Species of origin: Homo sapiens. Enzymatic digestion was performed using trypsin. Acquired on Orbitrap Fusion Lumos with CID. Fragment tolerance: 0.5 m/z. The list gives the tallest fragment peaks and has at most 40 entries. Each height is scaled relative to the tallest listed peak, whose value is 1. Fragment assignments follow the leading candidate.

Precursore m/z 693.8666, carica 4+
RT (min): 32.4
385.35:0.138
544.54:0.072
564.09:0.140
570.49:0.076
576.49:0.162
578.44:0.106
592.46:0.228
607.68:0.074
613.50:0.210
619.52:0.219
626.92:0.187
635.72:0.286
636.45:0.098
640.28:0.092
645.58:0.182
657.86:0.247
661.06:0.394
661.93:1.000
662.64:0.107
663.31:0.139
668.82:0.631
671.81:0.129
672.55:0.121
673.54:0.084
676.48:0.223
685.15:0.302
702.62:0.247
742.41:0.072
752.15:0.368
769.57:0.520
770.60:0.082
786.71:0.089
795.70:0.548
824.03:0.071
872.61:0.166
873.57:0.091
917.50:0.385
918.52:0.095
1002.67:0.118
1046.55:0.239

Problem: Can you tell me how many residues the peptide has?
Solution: 18 residues long.

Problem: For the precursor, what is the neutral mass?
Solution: It is 2771.437 Da, since (m/z − 1.00728) × 4 gives that value.

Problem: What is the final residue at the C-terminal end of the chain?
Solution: That is lysine (K).

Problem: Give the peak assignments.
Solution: 385.35 = y5(2+); 544.54 = b3; 564.09 = y6(2+); 570.49 = y11-H2O(3+); 592.46 = b8(2+); 626.92 = b9-H2O(2+); 635.72 = b9(2+); 668.82 = b13(3+); 672.55 = y4; 676.48 = b10-H2O(2+); 685.15 = b10(2+); 702.62 = y8(2+); 742.41 = b11(2+); 752.15 = y9(2+); 769.57 = y5; 770.60 = y5 M+1; 786.71 = y10-H2O(2+); 795.70 = y10(2+); 824.03 = b12(2+); 917.50 = b6; 918.52 = b6 M+1; 1002.67 = b13(2+); 1046.55 = b7

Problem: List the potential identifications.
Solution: [TMT6plex]-AENEEDEHSVNYK[TMT6plex]PPAQK[TMT6plex] - 99%

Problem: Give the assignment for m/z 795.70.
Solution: Peak at m/z 795.70, assigned y10(2+): the last 10 residues (SVNYKPPAQK), charge 2+.

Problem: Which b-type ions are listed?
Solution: b3, b6, b7, b8, b9, b10, b11, b12 and b13.

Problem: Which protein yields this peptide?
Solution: Rho GDP-dissociation inhibitor 1 (ARHGDIA, P52565), residues 16 to 33.